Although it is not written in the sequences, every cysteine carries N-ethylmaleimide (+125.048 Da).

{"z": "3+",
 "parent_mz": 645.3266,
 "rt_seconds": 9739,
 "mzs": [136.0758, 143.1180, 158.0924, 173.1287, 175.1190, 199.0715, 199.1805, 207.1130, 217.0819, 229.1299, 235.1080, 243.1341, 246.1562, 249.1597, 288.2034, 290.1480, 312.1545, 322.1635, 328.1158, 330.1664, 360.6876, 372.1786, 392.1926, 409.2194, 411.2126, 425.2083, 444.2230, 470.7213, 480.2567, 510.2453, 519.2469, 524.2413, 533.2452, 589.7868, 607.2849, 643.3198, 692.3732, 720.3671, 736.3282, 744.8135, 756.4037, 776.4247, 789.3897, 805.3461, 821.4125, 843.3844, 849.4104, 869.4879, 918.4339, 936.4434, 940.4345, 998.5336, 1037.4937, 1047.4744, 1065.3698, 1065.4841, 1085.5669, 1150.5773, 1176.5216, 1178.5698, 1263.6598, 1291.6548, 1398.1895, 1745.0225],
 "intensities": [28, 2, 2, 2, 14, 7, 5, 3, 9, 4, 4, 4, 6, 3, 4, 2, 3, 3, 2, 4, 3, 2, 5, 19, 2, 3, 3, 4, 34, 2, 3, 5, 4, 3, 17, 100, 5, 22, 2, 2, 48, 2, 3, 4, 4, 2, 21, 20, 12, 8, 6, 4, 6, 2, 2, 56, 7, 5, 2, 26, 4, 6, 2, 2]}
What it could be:
- ARESYIESELIYAYAR - 99%
Modified residues: none
Elemental formula: C87H132N22O28
Calculated monoisotopic mass: 1932.9581 Da
Bond coverage: 13 of 15
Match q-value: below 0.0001
Protein match: Clathrin heavy chain (Chc, P29742)
Residues: 1165-1180
Taxon: Drosophila melanogaster
Fragment matches:
175.1190: y(1)
246.1562: y(2)
409.2194: y(3)
480.2567: y(4)
643.3198: y(5)
322.1635: y(5)++
756.4037: y(6)
869.4879: y(7)
998.5336: y(8)
1085.5669: y(9)
789.3897: y(13)++
444.2230: b(4)
607.2849: b(5)
720.3671: b(6)
360.6876: b(6)++
849.4104: b(7)
425.2083: b(7)++
936.4434: b(8)
1065.4841: b(9)
533.2452: b(9)++
1178.5698: b(10)
589.7868: b(10)++
1291.6548: b(11)
158.0924: y(1)-NH3
229.1299: y(2)-NH3
392.1926: y(3)-NH3
918.4339: b(8)-H2O
1047.4744: b(9)-H2O
524.2413: b(9)-H2O++
692.3732: a(6)
821.4125: a(7)
1037.4937: a(9)
1150.5773: a(10)
1263.6598: a(11)
199.0715: int(ES-H2O)
207.1130: int(YA-CO)
217.0819: int(ES)
235.1080: int(YA)
243.1341: int(IE)
312.1545: int(IES-H2O)
330.1664: int(IES)
136.0758: imm. Y

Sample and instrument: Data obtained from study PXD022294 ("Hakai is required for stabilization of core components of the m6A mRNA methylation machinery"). Biological source: Drosophila melanogaster. Experimental condition: strain: S2R+; material: cells; genotype: control knockdown (lacZ dsRNA). The protease used was trypsin. The peptide ions were fragmented by HCD; the mass spectrometer was Q Exactive Plus.